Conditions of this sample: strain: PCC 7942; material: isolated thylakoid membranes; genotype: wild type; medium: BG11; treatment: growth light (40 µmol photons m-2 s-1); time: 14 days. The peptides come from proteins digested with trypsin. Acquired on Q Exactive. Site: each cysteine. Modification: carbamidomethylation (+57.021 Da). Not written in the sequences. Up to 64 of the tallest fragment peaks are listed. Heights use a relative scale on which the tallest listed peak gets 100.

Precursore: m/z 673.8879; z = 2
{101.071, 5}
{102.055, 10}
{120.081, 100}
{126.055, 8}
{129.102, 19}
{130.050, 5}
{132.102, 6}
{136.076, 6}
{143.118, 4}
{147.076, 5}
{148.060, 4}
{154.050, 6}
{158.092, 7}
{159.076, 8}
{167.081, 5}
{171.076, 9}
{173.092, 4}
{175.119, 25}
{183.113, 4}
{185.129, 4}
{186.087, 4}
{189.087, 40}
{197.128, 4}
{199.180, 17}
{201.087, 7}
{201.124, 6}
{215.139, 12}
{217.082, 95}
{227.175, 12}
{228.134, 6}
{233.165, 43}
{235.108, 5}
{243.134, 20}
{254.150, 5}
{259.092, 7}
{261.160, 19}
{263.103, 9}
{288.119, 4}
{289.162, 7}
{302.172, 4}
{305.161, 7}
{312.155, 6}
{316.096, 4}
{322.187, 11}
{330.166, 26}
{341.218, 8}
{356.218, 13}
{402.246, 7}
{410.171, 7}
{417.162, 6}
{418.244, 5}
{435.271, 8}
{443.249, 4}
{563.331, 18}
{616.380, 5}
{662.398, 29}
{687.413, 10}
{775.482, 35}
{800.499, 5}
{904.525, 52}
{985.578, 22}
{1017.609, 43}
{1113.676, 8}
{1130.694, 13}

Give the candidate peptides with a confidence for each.
SEILELVQIFR [99%]

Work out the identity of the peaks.
m/z 175.12: y1+
m/z 322.19: y2+
m/z 435.27: y3+
m/z 563.33: y4+
m/z 662.40: y5+
m/z 775.48: y6+
m/z 904.53: y7+
m/z 1017.61: y8+
m/z 1130.69: y9+
m/z 217.08: b2+
m/z 330.17: b3+
m/z 443.25: b4+
m/z 158.09: y1-NH3+
m/z 305.16: y2-NH3+
m/z 418.24: y3-NH3+
m/z 1113.68: y9-NH3+
m/z 312.16: b3-H2O+
m/z 189.09: a2+
m/z 302.17: a3+
m/z 199.18: internal-IL-CO
m/z 215.14: internal-EI-CO
m/z 227.18: internal-IL
m/z 228.13: internal-VQ
m/z 243.13: internal-EI
m/z 341.22: internal-LVQ
m/z 356.22: internal-EIL
m/z 101.07: imm Q
m/z 102.06: imm E
m/z 120.08: imm F
Another precursor seems to contribute: FLLSAEELKGQIATLLGGR, charge 3, m/z 672.72; its peaks: b2+ 261.16, y3+ 289.16, y4+ 402.25, y6+ 616.38, y7+ 687.41, y8+ 800.50, y10+ 985.58